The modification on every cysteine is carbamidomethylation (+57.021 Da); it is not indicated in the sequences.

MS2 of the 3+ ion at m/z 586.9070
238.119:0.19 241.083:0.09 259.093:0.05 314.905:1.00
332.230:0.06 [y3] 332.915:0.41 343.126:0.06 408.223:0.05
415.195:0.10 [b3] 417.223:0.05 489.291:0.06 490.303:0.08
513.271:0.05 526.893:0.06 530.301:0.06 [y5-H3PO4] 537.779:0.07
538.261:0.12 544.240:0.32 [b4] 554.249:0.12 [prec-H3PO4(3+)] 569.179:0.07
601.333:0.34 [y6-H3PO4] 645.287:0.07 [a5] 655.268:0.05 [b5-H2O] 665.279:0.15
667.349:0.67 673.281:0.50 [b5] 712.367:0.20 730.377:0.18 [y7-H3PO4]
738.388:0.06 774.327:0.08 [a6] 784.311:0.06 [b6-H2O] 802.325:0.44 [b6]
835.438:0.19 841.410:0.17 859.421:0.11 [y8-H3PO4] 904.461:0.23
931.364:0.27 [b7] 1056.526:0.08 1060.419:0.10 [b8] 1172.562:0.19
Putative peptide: REEEEEEEAS(ph)EKGK
Conf.: 99%
Mass error: -0.1 ppm
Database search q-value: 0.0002
From protein: Pre-mRNA-splicing factor ATP-dependent RNA helicase DHX16 (DHX16, O60231)
Species: Homo sapiens
Measured neutral mass: 1757.699 Da
Stretches of unproven order: R1-E3, A9-E11, K12-K14

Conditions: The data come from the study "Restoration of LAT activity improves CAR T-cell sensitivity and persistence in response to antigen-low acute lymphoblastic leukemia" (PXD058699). Organism(s): Homo sapiens. Peptides were produced with trypsin as the protease. The peptides were measured on Q Exactive HF-X. Processing: isotope clusters collapsed and converted to charge 1; other peaks left as measured.